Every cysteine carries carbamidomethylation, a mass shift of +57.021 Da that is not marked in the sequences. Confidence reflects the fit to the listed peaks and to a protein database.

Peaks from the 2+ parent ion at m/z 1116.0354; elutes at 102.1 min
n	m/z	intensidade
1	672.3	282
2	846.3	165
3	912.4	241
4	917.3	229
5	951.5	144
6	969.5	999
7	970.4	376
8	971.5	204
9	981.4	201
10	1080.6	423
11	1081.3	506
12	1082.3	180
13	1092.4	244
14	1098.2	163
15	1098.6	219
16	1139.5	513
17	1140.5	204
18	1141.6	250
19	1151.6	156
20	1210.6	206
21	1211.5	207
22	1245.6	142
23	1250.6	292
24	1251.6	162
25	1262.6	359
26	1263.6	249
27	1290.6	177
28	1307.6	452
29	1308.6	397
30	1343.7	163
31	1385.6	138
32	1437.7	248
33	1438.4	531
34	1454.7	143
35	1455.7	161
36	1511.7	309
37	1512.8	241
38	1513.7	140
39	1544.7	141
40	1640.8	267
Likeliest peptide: AGYAEVEGFGGIYADLDDAGLK
ID confidence: good
Chemical formula: C100H147N23O35
Calculated mass: 2230.0430 Da
Error: +5.9 ppm
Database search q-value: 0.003
Order not fixed by the main ion series: A1-V6, G11-I12, D15-K22
Ions assigned: y8 = 846.3 | y9 = 917.3 | b10 = 981.4 | y10 = 1080.6 | b12 = 1151.6 | y12 = 1250.6 | y12 M+1 = 1251.6 | y13-NH3 = 1290.6 | y13 = 1307.6 | y13 M+1 = 1308.6 | b14 = 1385.6 | y14-NH3 = 1437.7 | y14 = 1454.7 | y14 M+1 = 1455.7 | y15 = 1511.7 | y15 M+1 = 1512.8 | y16 = 1640.8

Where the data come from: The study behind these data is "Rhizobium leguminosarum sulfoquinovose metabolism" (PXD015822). Derived from Rhizobium cf. leguminosarum. The sample: material: whole cell lysate; treatment: sulfoquinovose. Protease: trypsin. Spectra from LTQ Orbitrap Elite, fragmentation method CID. The fragment scans are low resolution (about ±0.5 m/z).